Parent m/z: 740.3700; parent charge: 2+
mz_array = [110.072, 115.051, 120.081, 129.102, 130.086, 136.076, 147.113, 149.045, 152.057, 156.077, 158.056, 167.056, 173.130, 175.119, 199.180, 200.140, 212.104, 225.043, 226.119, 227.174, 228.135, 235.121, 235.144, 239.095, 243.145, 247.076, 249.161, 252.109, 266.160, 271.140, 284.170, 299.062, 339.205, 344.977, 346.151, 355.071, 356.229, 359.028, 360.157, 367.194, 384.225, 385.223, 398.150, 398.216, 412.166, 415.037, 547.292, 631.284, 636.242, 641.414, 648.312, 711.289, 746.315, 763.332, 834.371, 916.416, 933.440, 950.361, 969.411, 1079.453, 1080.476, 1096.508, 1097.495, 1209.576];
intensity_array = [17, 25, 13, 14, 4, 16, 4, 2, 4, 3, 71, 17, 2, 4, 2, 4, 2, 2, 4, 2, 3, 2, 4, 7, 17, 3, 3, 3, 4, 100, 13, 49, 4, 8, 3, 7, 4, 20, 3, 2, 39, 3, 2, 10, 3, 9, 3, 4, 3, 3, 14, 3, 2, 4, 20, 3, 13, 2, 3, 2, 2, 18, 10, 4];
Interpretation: [Carbamyl]-NLLYVADSYNHK - fairly high
Chemical formula: C66H98N18O21
Precursor mass error: +6.8 ppm
Matched intensity: 62%
Cleavages seen: 10 of 11
Protein: NHL repeat-containing protein 2 (NHLRC2, Q8NBF2)
Organism: Homo sapiens
Order taken from the database: S8-Y9
Marked peaks: {"147.113": "y1 +K", "284.170": "y2 +H", "398.216": "y3 +N", "648.312": "y5 +SY", "763.332": "y6 +D", "834.371": "y7 +A", "933.440": "y8 +V", "1096.508": "y9 +Y", "158.056": "b1 +[Carbamyl]-N", "271.140": "b2 +L", "384.225": "b3 +L", "547.292": "b4 +Y", "129.102": "y1-H2O", "130.086": "y1-NH3", "266.160": "y2-H2O", "631.284": "y5-NH3", "746.315": "y6-NH3", "916.416": "y8-NH3", "367.194": "b3-NH3", "243.145": "a2", "356.229": "a3", "199.180": "LL-CO internal", "227.174": "LL internal", "252.109": "NH internal", "110.072": "H immonium", "136.076": "Y immonium"}

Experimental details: Species: Homo sapiens. Experimental condition: material: lung tissue; clinical group: adjacent non-tumor lung; method: label-free LC-MS/MS, Q Exactive, basic reversed-phase fractionation; fraction: bRPLC fraction 06. Protease: trypsin. Fragmentation used: HCD.